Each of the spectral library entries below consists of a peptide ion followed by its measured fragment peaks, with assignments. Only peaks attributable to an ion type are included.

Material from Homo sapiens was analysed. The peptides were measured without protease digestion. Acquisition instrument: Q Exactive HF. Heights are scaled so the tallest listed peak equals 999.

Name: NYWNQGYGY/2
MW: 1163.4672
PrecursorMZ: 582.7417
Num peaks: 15
84.045 68 imm(Q-NH3)
87.056 45 a1
101.072 46 imm(Q)
136.076 999 imm(Y)
159.092 137 imm(W)
182.082 599 y1
221.093 98 y2-H2O
239.103 497 y2
243.109 44 int NQ
250.119 178 a2
278.114 101 b2
301.130 50 int WN
441.179 39 y4-H2O
464.193 116 b3
746.294 41 b6-NH3
Match probability: 98%